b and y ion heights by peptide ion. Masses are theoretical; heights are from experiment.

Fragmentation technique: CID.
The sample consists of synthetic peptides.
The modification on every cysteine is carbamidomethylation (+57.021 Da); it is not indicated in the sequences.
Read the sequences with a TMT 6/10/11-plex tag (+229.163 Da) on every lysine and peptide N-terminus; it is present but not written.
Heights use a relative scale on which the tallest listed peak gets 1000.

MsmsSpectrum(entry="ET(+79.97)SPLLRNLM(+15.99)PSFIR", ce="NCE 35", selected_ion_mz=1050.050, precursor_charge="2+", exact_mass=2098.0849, mzs=[359.213,435.271,522.303,540.227,553.794,575.313,610.816,619.356,627.259,631.856,667.358,688.398,724.312,736.924,766.392,780.440,789.402,832.918,837.396,870.947,879.476,906.452,950.480,962.994,993.519,1106.581,1149.620,1220.624,1262.704,1333.708,1375.788,1472.841,1480.743,1559.873,1740.887,1811.896,1924.980], intensities=[130,30,20,90,20,40,20,280,100,30,70,30,40,160,90,760,20,50,100,110,100,130,210,220,1000,100,70,50,60,80,30,230,110,260,60,30,50], annotation=["b1","y3","y4","b2","b7^2","y9^2","b8^2","y5","b3","y10^2","b9^2","y11^2","b4","y12^2","y6","y13^2","b11^2","b12^2","b5","y14^2","y7","b13^2","b6","b14^2","y8","b7","y9","b8","y10","b9","y11","y12","b10","y13","y14","b13","b14"])

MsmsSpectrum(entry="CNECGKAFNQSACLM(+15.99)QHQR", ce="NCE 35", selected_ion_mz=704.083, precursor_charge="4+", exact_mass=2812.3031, mzs=[303.178,414.711,440.236,463.543,494.726,504.244,512.566,530.245,568.295,573.761,604.302,633.286,637.790,639.820,655.331,694.812,713.355,715.330,727.682,770.376,793.317,828.414,834.405,837.718,877.921,880.404,913.440,988.445,993.455,1049.997,1059.482,1123.515,1146.514,1187.544], intensities=[167,111,222,56,111,111,56,111,278,167,500,222,111,1000,167,333,667,222,167,556,56,556,389,222,389,389,667,222,444,167,167,111,56,56], annotation=["y2","y6^2","y3","y11^3","y7^2","b2","y12^3","y8^2","y4","y9^2","b6^2","b3","y10^2","b7^2","y14^3","y11^2","b8^2","y5","y16^3","b9^2","b4","y6","b10^2","b17^3","b11^2","b18^3","b12^2","y7","b13^2","b14^2","y8","b15^2","y9","b16^2"])

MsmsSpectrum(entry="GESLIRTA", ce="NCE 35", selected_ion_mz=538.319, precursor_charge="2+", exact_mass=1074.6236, mzs=[191.103,230.648,287.192,330.706,347.204,416.234,443.271,460.288,493.795,503.266,573.372,616.350,660.404,729.434,789.446], intensities=[60,100,50,50,50,350,910,50,330,1000,30,610,320,550,50], annotation=["y2","y4^2","b1","y6^2","y3","b2","b6^2","y4","b7^2","b3","y5","b4","y6","b5","y7"])

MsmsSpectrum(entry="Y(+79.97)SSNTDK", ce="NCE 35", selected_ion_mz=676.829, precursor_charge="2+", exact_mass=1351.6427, mzs=[376.276,473.200,491.303,560.232,592.350,647.264,706.393,761.307,793.425,862.355,880.457,977.381], intensities=[1000,150,90,110,110,90,40,90,50,70,170,870], annotation=["y1","b1","y2","b2","y3","b3","y4","b4","y5","b5","y6","b6"])

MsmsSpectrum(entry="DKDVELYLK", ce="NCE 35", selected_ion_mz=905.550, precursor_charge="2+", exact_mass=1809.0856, mzs=[345.197,376.276,489.360,523.300,579.842,652.423,661.374,702.455,717.916,733.455,765.507,817.482,894.550,916.550,993.618,1045.593,1108.645,1158.677,1321.740,1434.824,1465.903], intensities=[30,140,100,20,50,120,80,40,40,1000,160,470,50,40,350,170,50,100,130,130,40], annotation=["b1","y1","y2","b5^2","b6^2","y3","b7^2","b2","b8^2","y8^2","y4","b3","y5","b4","y6","b5","y7","b6","b7","b8","y8"])

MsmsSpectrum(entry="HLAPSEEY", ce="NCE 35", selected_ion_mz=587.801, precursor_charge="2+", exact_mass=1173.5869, mzs=[182.081,311.124,367.229,368.221,432.742,440.166,480.313,497.264,527.198,551.350,624.251,648.403,695.288,735.435,808.372,864.478,993.520], intensities=[20,30,50,20,90,20,150,610,30,1000,590,20,80,60,20,180,30], annotation=["y1","y2","b1","b5^2","b6^2","y3","b2","b7^2","y4","b3","y5","b4","y6","b5","y7","b6","b7"])

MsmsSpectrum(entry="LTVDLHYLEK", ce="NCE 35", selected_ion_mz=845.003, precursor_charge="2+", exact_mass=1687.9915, mzs=[343.254,376.276,444.302,454.774,459.766,505.318,516.308,543.370,573.821,592.847,618.402,623.356,657.369,658.397,673.880,771.481,781.466,908.540,918.525,1031.609,1071.604,1146.636,1184.688,1245.704,1313.730,1346.752], intensities=[180,330,160,30,10,150,40,110,10,20,290,20,80,1000,50,220,350,190,290,600,160,210,80,100,150,180], annotation=["b1","y1","b2","b6^2","y5^2","y2","y6^2","b3","y7^2","b8^2","y3","y8^2","b9^2","b4","y9^2","b5","y4","b6","y5","y6","b7","y7","b8","y8","b9","y9"])

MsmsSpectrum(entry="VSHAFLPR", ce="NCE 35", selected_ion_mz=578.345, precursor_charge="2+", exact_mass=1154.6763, mzs=[175.119,272.172,302.184,312.687,329.239,370.714,385.256,386.221,414.230,416.271,442.763,491.290,532.324,553.330,603.361,624.367,740.420,771.435,827.452,884.519,981.572], intensities=[60,200,20,250,320,10,100,380,60,190,140,50,170,210,240,300,300,550,1000,920,100], annotation=["y1","y2","y5^2","b4^2","b1","y6^2","y3","b5^2","y7^2","b2","b6^2","b7^2","y4","b3","y5","b4","y6","b5","y7","b6","b7"])

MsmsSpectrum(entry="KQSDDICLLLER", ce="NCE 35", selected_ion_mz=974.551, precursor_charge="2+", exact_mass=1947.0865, mzs=[417.246,516.281,530.330,573.795,587.428,643.414,653.347,709.889,715.487,766.431,802.519,803.444,822.973,887.495,916.528,917.546,1031.555,1032.573,1145.657,1146.582,1233.614,1361.673,1418.771,1531.855,1644.939,1773.982], intensities=[41,54,41,27,176,54,149,243,54,270,27,68,108,162,1000,946,771,986,68,41,108,135,68,81,54,284], annotation=["y3","y8^2","y4","y9^2","b1","y5","b7^2","b8^2","b2","b9^2","b3","y6","b10^2","b11^2","y7","b4","y8","b5","b6","y9","y10","y11","b8","b9","b10","b11"])

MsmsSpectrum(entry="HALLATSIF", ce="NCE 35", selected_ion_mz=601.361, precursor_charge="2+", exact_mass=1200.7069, mzs=[279.170,332.721,366.202,368.239,418.763,462.279,467.250,518.821,538.287,551.350,651.371,664.434,735.471,836.519,923.551], intensities=[200,133,67,400,533,933,133,1000,133,333,67,333,400,333,333], annotation=["y2","b4^2","y3","b5^2","b6^2","b7^2","y4","b8^2","y5","b3","y6","b4","b5","b6","b7"])

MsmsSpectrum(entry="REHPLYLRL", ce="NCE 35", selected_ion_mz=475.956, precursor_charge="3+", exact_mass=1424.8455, mzs=[193.639,201.147,258.161,288.203,326.690,375.216,386.271,387.747,401.287,431.758,456.277,513.290,515.314,564.350,569.832,647.883,652.373,677.434,774.487,911.546], intensities=[58,35,233,23,349,81,70,1000,81,988,291,291,70,512,349,163,233,140,302,70], annotation=["b1^2","y3^2","b2^2","y2","b3^2","b4^2","b1","y6^2","y3","b5^2","y7^2","b6^2","b2","y4","b7^2","b8^2","b3","y5","y6","y7"])